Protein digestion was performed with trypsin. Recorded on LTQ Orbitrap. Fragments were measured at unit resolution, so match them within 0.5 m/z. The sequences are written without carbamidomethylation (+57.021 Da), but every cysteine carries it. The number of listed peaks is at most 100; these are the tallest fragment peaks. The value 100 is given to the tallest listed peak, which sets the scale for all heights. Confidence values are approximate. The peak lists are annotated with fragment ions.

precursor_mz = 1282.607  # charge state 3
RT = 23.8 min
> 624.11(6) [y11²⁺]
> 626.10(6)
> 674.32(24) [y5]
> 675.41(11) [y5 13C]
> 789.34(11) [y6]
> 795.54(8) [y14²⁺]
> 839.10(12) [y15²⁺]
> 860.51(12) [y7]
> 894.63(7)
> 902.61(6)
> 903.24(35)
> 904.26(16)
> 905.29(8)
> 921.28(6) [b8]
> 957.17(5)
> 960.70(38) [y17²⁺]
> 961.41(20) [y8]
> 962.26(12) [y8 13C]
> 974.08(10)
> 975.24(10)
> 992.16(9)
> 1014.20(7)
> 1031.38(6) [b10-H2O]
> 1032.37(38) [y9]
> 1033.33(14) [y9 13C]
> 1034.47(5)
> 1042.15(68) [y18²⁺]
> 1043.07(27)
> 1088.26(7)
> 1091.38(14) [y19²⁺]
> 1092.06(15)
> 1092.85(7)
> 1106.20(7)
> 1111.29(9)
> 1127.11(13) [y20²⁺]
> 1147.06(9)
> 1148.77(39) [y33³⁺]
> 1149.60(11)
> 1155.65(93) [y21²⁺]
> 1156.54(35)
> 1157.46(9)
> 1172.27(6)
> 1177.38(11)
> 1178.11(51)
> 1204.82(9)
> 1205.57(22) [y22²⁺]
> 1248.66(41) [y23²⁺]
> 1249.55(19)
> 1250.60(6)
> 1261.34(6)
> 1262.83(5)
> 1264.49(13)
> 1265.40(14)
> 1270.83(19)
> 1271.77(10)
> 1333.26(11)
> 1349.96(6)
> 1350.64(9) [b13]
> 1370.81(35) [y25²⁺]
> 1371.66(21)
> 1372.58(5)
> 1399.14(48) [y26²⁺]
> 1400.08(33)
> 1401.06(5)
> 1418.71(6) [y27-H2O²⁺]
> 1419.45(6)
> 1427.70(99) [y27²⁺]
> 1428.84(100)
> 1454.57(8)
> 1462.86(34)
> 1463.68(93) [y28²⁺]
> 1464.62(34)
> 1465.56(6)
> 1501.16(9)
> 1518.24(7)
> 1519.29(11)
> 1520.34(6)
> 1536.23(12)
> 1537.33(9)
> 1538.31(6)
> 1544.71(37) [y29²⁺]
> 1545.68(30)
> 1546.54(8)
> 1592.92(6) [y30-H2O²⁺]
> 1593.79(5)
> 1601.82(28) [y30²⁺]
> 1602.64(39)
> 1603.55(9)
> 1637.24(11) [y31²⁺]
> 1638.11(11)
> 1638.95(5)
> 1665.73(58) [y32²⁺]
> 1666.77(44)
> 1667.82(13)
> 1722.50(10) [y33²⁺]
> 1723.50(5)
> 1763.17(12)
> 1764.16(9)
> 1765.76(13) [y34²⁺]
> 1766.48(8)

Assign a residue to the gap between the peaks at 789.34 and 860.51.
They sit 71.17 apart, and that matches alanine (A) (residue mass 71.04).

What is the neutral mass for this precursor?
Mass (neutral) 3844.799 Da, computed as (m/z − 1.00728) × 3.

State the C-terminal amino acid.
Arginine, symbol R.

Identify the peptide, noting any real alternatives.
1) EWSLGANYAGGPFSVGAVYDQSNQTTIATADNKEQR (confidence 0.99)

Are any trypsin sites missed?
Uncut after K33; total 1.